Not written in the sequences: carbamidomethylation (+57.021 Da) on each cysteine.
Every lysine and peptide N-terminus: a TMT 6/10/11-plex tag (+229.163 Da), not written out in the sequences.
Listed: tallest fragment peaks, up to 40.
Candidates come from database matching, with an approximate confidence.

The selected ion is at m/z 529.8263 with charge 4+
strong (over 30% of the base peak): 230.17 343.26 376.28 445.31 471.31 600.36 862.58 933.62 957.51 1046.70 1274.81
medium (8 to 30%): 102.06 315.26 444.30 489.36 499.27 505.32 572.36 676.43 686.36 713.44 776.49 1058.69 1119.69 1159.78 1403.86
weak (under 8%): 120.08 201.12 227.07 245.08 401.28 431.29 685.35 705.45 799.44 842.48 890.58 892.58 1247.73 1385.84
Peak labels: 376.28 [y1+ +K]; 505.32 [y2+ +E]; 862.58 [y3+ +K]; 933.62 [y4+ +A]; 1046.70 [y5+ +L]; 1159.78 [y6+ +L]; 1274.81 [y7+ +D]; 1403.86 [y8+ +E]; 343.26 [b1+ +I]; 471.31 [b2+ +Q]; 600.36 [b3+ +E]; 713.44 [b4+ +L]; 842.48 [b5+ +E]; 957.51 [b6+ +D]; 1385.84 [y8-H2O+]; 315.26 [a1+]; 572.36 [a3+]; 227.07 [internal ED-H2O]; 245.08 [internal ED]; 102.06 [E immonium]; 230.17 [intact tag]
Sequences that fit:
- IQELEDLLAKEK: 99%
Modifications: only the fixed ones
Theoretical neutral mass: 2115.2760 Da
Explained intensity: 78%
Species: Homo sapiens
Neutral mass: 2115.276 Da
Residues the ladder does not order: none

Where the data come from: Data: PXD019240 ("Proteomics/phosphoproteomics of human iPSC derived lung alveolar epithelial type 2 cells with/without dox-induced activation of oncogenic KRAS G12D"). The sample analysed here came from Homo sapiens. The sample was digested using trypsin. The instrument in this experiment was Q Exactive HF-X. Multiply charged fragments may be listed at their singly charged m/z, since the data were charge-deconvoluted.